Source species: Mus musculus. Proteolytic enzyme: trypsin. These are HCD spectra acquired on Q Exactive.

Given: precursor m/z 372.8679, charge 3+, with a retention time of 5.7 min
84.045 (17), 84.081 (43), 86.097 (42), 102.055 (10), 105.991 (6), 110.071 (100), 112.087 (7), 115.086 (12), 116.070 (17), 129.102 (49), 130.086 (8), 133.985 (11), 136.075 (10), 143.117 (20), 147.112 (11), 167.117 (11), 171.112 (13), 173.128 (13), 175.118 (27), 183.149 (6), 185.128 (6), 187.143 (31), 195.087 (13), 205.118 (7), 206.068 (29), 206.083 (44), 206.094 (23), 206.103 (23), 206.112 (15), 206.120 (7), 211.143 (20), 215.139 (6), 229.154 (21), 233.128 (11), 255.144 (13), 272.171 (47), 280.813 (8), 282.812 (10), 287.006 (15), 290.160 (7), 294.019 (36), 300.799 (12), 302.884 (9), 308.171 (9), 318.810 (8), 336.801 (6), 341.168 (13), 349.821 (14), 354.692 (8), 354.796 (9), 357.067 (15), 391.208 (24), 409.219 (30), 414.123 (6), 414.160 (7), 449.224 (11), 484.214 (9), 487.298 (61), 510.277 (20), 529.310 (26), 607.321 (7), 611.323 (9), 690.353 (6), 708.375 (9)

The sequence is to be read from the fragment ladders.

A neutral mass of 1115.582 Da follows from the precursor at m/z 372.8679 with charge 3+.

For the y series, read from the C-terminus and start from water plus a proton (19.018):
y1 175.118: +156.100 = R
y2 272.171: +97.053 = P
y4 510.277: +238.106 = a mass that would fit H + T
y5 611.323: +101.046 = T
Spacing between the final y ion and MH+: 505.27 = a gap (residues unknown)

From the N-terminus, the b series, with one proton (1.007) as its origin:
b2 195.087: +194.080 = a mass that would fit G + H
b3 308.171: +113.084 = L/I
b4 409.219: +101.048 = T
b6 607.321: +198.102 = a mass that would fit P + T

Between the cleavages of b 409.219 and y 611.323, by the precursor mass: 97.05 = P

That gives (194.080 Da)LTPT(238.106 Da)PR; these steps do not settle the rest. Leu and Ile weigh the same, so both are written L.

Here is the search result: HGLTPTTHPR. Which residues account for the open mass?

194.080 Da is HG, whose residues add up to 194.080.
238.106 Da is TH, whose residues add up to 238.107.
Calculated mass 1115.584 Da; observed 1115.582 Da.

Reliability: very high
Peak annotations: imm L/I = 86.097, imm H = 110.071, imm R-NH3 = 112.087, y(1) = 175.118, b(2) = 195.087, y(3) 2+ = 205.118, y(2)-NH3 = 255.144, y(2) = 272.171, b(3)-H2O = 290.160, b(3) = 308.171, b(4)-H2O = 391.208, b(4) = 409.219, y(4) = 510.277, b(6) = 607.321, y(5) = 611.323, b(7)-H2O = 690.353